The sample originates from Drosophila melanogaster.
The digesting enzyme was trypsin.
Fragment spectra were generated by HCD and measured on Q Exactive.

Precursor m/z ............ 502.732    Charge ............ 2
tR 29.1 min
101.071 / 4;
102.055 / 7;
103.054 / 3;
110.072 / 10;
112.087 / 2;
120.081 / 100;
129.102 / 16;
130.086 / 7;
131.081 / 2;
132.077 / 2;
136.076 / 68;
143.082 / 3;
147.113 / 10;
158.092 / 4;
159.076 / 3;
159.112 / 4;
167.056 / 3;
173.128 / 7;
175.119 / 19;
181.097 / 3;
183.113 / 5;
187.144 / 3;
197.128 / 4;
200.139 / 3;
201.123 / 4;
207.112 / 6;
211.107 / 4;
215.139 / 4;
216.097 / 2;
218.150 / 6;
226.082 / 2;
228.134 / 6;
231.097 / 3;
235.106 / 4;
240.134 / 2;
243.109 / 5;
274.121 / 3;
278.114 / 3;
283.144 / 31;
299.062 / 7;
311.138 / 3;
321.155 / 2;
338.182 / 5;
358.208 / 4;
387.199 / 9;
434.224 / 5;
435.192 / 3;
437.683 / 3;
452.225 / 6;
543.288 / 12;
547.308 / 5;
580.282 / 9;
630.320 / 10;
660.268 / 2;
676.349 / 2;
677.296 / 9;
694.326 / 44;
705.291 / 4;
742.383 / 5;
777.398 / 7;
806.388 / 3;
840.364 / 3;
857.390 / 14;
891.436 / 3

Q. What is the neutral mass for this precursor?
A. Using (m/z − 1.00728) × 2, the mass is 1003.449 Da.

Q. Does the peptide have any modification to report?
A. No modification to report.

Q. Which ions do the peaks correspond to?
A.
| m/z | ion |
|---|---|
| 101.071 | Imm-Q |
| 112.087 | Imm-R-NH3 |
| 120.081 | Imm-F |
| 136.076 | Imm-Y |
| 158.092 | y1-NH3 |
| 175.119 | y1 |
| 243.109 | int. NQ |
| 278.114 | int. YN |
| 283.144 | a2 |
| 311.138 | b2 |
| 321.155 | y2-NH3 |
| 338.182 | y2 |
| 452.225 | y3 |
| 580.282 | y4 |
| 677.296 | y5-NH3 |
| 694.326 | y5 |
| 840.364 | y6-NH3 |
| 857.390 | y6 |

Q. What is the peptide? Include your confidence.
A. FYNQNYR
Assignment confidence: 99%

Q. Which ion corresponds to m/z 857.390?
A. m/z 857.390, ion y6, the last 6 residues (YNQNYR), charge 1+.